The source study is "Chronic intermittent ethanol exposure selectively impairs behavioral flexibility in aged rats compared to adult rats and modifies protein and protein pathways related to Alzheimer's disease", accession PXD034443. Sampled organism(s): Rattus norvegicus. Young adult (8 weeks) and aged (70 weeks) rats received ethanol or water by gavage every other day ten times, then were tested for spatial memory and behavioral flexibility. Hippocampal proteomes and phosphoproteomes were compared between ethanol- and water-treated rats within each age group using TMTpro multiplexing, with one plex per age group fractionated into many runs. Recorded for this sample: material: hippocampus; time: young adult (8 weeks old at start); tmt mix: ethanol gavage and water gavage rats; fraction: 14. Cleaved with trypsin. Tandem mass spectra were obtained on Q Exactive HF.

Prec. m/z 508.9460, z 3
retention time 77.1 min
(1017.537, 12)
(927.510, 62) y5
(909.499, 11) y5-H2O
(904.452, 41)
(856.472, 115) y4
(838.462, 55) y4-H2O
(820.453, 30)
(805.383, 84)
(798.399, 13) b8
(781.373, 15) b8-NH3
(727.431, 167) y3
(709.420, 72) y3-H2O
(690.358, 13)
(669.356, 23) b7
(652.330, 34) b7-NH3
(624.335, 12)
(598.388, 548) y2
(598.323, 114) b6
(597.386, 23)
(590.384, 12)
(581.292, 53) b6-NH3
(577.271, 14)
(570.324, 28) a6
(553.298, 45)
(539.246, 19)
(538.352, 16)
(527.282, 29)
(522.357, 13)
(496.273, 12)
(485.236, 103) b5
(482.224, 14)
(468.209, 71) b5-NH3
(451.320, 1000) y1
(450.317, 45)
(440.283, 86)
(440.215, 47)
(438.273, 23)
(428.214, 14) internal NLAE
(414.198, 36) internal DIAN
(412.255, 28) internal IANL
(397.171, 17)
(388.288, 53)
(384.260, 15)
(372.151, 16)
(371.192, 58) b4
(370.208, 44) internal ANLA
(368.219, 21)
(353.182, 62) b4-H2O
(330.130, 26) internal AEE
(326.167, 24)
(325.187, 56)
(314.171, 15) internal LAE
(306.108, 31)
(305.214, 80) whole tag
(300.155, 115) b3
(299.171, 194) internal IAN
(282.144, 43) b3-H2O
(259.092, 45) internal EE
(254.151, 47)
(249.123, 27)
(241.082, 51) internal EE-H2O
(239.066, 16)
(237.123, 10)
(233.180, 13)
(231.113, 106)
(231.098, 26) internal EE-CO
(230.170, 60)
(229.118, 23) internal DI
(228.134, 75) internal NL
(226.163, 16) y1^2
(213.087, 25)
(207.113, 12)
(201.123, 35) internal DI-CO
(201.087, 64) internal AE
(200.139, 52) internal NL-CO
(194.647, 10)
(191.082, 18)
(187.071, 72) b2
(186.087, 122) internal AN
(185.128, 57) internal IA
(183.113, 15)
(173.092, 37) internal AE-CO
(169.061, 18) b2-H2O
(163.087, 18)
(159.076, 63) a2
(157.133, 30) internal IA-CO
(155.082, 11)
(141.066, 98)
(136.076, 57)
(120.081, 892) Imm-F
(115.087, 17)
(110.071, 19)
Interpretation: ADIANLAEEFK(+304.21)
How sure: 99%
Other possibilities: none in contention
Mods: a TMTpro tag on K11
Precursor mass error: +0.4 ppm
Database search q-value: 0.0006
Stretches of unproven order: A1-D2